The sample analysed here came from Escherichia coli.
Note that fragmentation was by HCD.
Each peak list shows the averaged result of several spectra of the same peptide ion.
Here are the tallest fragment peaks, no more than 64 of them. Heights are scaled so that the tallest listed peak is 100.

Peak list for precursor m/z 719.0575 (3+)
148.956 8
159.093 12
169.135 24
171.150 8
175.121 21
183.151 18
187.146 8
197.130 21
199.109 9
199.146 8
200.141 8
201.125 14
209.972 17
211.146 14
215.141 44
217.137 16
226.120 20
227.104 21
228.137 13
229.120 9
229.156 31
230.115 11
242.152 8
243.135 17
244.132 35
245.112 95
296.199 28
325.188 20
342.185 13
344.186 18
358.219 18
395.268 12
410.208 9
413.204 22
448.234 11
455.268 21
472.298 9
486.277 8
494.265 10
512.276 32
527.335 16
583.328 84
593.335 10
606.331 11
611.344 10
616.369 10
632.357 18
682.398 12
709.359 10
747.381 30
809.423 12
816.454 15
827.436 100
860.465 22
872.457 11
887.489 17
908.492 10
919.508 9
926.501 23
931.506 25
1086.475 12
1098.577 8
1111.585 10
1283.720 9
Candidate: LMIISN(+0.98)GAAPAALALDALWSR (90%)
PTMs: deamidation on N6
Formula: C97H159N25O28S
Monoisotopic mass: 2154.1507 Da
Order not fixed by the main ion series: L1-I3, I4-A9, P10-A12, A17-L18, W19-S20
Peak assignments:
- 159.09: imm. W
- 175.12: y1
- 217.14: a2
- 358.22: b3
- 448.23: y3
- 632.36: y5
- 747.38: y6
- 860.47: y7
- 872.46: b9
- 931.51: y8
- 1111.59: b12
- 1283.72: y12